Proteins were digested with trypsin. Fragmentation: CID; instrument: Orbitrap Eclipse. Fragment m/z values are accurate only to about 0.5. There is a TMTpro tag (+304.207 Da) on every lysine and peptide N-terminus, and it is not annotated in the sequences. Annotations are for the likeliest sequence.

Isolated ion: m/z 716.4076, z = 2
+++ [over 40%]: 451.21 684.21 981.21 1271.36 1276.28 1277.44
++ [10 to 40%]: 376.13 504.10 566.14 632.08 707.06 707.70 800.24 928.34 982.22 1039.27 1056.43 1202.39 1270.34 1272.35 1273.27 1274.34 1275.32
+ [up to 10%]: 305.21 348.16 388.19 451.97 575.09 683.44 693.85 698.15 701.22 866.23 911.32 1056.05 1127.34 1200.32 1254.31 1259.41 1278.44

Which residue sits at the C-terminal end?
K (lysine).

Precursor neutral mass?
1430.801 Da = 2 × (m/z − 1.00728).

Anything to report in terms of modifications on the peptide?
Nope.

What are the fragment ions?
451.21 is y1 +K, 566.14 is y2 +D, 800.24 is y4 +SF, 928.34 is y5 +Q, 1056.43 is y6 +Q, 376.13 is b1 +A, 504.10 is b2 +Q, 632.08 is b3 +Q, 866.23 is b5 +SF, 981.21 is b6 +D, 911.32 is y5-NH3, 1039.27 is y6-NH3, 701.22 is b4-H2O, 348.16 is a1, 707.06 is precursor-H2O^2, 982.22 is b6 isotope

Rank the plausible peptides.
AQQSFDK, confident, 98%